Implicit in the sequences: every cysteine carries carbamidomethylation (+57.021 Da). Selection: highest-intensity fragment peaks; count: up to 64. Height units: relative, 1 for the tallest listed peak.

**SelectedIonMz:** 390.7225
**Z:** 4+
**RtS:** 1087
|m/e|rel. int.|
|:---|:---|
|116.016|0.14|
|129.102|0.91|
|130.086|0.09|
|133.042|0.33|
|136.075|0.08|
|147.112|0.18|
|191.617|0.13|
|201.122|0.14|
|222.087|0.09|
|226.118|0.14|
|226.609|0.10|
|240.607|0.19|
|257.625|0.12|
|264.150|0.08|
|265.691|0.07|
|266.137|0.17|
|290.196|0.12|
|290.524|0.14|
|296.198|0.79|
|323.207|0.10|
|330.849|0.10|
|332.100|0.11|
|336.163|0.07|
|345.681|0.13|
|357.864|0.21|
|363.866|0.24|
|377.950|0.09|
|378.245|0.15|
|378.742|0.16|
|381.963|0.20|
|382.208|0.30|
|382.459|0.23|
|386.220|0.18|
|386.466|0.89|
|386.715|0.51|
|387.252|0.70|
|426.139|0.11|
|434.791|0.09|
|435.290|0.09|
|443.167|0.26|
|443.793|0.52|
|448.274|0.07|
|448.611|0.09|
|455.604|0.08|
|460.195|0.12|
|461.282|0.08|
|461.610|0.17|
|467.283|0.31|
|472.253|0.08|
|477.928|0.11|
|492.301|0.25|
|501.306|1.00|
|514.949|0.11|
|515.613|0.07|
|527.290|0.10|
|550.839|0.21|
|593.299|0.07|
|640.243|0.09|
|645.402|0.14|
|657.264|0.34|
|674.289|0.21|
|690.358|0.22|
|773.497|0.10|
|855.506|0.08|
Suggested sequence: CGNKVDIKDRKVK
How sure: very strong
Mods: only the fixed ones
Chemical formula: C65H118N22O20S
Calculated monoisotopic mass: 1558.8613 Da
Intensity explained: 67%
Bonds covered: 10 of 12
Protein: GTP-binding nuclear protein Ran (RAN, P62826)
Taxon: Homo sapiens
Order not fixed by the main ion series: R10-V12
What each peak is:
129.102  y1-H2O
130.086  y1-NH3
133.042  a1
147.112  y1
222.087  b4-NH3²⁺
265.691  y4²⁺
296.198  y7³⁺
323.207  y5²⁺
332.100  b3
378.245  y6-H2O²⁺
378.742  y6-NH3²⁺
386.220  precursor-H2O⁴⁺
386.466  precursor-NH3⁴⁺
386.715  precursor-NH3⁴⁺ M+1
387.252  y6²⁺
434.791  y7-H2O²⁺
435.290  y7-H2O²⁺ M+1
443.167  b4-NH3
443.793  y7²⁺
448.274  y11³⁺
448.611  y11³⁺ M+1
460.195  b4
467.283  y12³⁺
492.301  y8-H2O²⁺
501.306  y8²⁺
550.839  y9²⁺
645.402  y5
657.264  b6-NH3
674.289  b6
773.497  y6

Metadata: Species of origin: Homo sapiens. Fragmentation used: HCD.